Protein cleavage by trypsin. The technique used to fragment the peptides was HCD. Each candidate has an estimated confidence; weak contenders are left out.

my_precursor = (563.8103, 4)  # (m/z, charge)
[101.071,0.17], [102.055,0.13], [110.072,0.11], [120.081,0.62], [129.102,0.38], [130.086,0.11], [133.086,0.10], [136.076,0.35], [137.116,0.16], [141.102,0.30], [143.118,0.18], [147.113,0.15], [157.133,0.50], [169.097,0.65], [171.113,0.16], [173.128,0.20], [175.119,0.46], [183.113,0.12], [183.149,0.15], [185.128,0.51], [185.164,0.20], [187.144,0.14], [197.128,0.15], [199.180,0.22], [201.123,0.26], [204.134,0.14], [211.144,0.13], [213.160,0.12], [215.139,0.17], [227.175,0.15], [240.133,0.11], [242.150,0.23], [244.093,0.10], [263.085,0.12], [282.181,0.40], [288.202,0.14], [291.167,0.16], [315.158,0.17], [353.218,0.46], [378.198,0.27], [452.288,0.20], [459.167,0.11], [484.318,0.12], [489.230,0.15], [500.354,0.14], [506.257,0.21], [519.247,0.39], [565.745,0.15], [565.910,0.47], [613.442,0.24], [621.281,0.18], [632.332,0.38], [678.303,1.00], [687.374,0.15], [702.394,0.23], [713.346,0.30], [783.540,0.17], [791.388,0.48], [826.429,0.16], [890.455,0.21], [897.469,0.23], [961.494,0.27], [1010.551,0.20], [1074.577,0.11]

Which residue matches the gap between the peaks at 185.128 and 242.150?
A difference of 57.022 is observed; it matches glycine (G), residue mass 57.021.

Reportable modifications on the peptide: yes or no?
Negative.

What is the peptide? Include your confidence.
1) ALGVEQDLALPAIAVIGDQSSGK | secure

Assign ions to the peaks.
mz,ion
101.071,immonium Q
102.055,immonium E
129.102,y1-18
130.086,y1-17
147.113,y1
157.133,a2
185.128,b2
204.134,y2
242.150,b3
282.181,ALP internal
291.167,y3
353.218,ALPA internal
378.198,y4
452.288,PAIAV internal
489.230,y5-17
506.257,y5
621.281,y6
678.303,y7
713.346,b7
791.388,y8
826.429,b8
890.455,y9
897.469,b9
961.494,y10
1010.551,b10
1074.577,y11

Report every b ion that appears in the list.
b2, b3, b7, b8, b9 and b10.

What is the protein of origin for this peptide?
Interferon-induced GTP-binding protein Mx2 (MX2, P20592), residues 109 to 131; number of other genes with the same peptide: 1.

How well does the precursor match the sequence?
We calculate m/z 563.8088, so the error is +2.7 ppm.

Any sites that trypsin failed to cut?
No, none.